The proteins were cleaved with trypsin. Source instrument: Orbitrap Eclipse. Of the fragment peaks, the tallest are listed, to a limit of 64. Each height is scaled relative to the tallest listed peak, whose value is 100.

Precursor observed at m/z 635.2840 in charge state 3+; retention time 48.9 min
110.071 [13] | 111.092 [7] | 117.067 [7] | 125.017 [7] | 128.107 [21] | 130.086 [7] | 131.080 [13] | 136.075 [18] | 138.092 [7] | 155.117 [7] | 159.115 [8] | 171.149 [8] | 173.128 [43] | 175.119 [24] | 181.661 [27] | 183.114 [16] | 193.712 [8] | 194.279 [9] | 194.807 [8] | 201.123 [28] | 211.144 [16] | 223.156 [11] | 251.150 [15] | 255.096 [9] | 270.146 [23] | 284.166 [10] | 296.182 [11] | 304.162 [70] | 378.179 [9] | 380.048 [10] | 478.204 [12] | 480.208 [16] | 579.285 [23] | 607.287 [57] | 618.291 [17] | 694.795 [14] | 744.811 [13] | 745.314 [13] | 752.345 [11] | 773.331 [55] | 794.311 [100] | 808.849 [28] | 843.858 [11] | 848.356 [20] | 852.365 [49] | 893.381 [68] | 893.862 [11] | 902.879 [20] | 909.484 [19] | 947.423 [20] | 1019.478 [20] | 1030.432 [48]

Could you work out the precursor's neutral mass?
1902.830 Da. Working: subtract the proton mass 1.00728 from the m/z, then multiply by 3.

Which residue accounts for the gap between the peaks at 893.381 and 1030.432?
The residue mass of histidine (H) is 137.059, which matches the gap of 137.051.

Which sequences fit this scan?
VTSAGTGNWHVGSC[Carbamidomethyl]ADER
Confidence: confident, 99%

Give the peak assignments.
175.119 = y1, 304.162 = y2, 794.311 = y7, 893.381 = y8, 1030.432 = y9, 744.811 = y13²⁺, 773.331 = y14²⁺, 808.849 = y15²⁺, 852.365 = y16²⁺, 902.879 = y17²⁺, 201.123 = b2, 843.858 = y16-NH3²⁺, 183.114 = b2-H2O, 270.146 = b3-H2O, 173.128 = a2, 110.071 = imm. H, 745.314 = y13²⁺ isotope

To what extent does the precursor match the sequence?
The error is +1.2 ppm relative to the theoretical m/z of 635.2832.